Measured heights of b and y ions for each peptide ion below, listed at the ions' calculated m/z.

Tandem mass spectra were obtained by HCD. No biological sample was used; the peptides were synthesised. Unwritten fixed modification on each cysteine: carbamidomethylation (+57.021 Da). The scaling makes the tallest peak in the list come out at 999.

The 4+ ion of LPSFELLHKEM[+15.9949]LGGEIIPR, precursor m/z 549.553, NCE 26
175.119  40 (y1)
193.132  10 (y3++)
211.144  90 (b2)
249.674  40 (y4++)
272.172  270 (y2)
385.256  260 (y3)
447.901  30 (b11+++)
465.919  40 (y12+++)
498.340  290 (y4)
523.610  30 (b14+++)
541.308  20 (y14+++)
566.624  130 (b15+++)
574.287  40 (b5)
597.830  10 (b10++)
604.318  30 (b16+++)
627.382  60 (y5)
629.845  60 (y11++)
633.345  60 (y16+++)
662.356  509 (y17+++)
671.347  60 (b11++)
684.404  170 (y6)
687.371  50 (b6)
694.707  999 (y18+++)
698.374  110 (y12++)
727.889  40 (b12++)
741.425  140 (y7)
754.916  30 (y13++)
756.400  20 (b13++)
849.432  200 (b15++)
854.509  10 (y8)
875.980  30 (y15++)
905.974  80 (b16++)

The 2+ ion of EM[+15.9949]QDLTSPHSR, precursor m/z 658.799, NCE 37
175.119  180 (y1)
262.151  260 (y2)
277.085  150 (b2)
399.210  130 (y3)
496.263  869 (y4)
583.295  719 (y5)
684.342  999 (y6)
797.426  589 (y7)
912.453  589 (y8)
1040.512  460 (y9)

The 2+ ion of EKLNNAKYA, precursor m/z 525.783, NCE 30
253.118  999 (y2)
258.145  100 (b2)
371.229  270 (b3)
381.213  200 (y3)
452.250  260 (y4)
461.261  310 (y8++)
481.259  460 (b8++)
680.336  350 (y6)
793.420  450 (y7)
798.447  490 (b7)

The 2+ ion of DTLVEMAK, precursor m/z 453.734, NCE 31
147.113  130 (y1)
217.082  340 (b2)
218.150  210 (y2)
330.166  60 (b3)
345.696  30 (y6++)
349.190  310 (y3)
478.233  490 (y4)
577.301  999 (y5)
690.385  819 (y6)
791.433  20 (y7)